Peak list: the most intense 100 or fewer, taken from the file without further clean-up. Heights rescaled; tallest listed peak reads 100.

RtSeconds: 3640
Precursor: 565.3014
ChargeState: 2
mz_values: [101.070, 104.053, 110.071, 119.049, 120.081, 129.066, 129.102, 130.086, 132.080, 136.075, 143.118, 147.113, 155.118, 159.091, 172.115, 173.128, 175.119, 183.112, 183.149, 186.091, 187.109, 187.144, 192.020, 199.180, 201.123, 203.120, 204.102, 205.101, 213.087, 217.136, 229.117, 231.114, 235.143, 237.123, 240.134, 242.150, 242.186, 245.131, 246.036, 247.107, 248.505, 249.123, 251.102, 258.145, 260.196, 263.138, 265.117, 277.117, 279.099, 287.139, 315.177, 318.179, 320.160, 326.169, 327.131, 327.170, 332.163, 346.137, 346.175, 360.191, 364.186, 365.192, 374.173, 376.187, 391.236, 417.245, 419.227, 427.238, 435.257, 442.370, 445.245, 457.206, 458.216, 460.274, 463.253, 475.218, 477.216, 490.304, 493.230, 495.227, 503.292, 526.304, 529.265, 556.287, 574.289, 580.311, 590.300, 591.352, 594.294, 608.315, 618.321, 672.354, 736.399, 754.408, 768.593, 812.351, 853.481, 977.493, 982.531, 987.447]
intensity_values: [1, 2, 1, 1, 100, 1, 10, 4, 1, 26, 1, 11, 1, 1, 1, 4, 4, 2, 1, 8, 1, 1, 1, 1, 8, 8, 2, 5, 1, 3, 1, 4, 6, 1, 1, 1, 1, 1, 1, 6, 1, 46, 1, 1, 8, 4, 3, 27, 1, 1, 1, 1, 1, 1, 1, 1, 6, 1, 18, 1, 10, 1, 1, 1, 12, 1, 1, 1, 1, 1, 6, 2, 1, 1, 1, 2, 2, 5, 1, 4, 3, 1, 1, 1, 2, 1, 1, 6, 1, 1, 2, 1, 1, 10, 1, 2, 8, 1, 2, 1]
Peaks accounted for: 147.113 y1, 260.196 y2, 391.236 y3, 490.304 y4, 591.352 y5, 754.408 y6, 853.481 y7, 982.531 y8, 277.117 b2, 376.187 b3, 129.102 y1-H2O, 130.086 y1-NH3, 242.186 y2-H2O, 736.399 y6-H2O, 249.123 a2, 173.128 internal-TV-CO, 183.112 internal-TV-H2O, 201.123 internal-TV, 203.120 internal-VM-CO, 217.136 internal-ML-CO, 229.117 internal-EV, 231.114 internal-VM, 235.143 internal-VY-CO, 237.123 internal-YT-CO, 245.131 internal-ML, 247.107 internal-YT-H2O, 263.138 internal-VY, 265.117 internal-YT, 332.163 internal-TVM, 346.175 internal-VYT-H2O, 364.186 internal-VYT, 445.245 internal-TVML, 463.253 internal-VYTV, 493.230 internal-EVYT, 495.227 internal-YTVM, 104.053 imm. M, 120.081 imm. F, 136.075 imm. Y, 365.192 internal-VYT+i
Proposed peptides: {"FEVYTVMLK": 0.99}
Elemental formula: C54H84N10O14S | Precursor error: -0.6 ppm | Intensity explained: 85% | Cleavages seen: 8 of 8 | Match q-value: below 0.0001

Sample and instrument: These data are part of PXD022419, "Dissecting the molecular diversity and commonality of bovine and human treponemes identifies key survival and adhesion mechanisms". Experimental condition: material: cell pellet. Protease used: trypsin. Measurements were performed with Q Exactive as the instrument.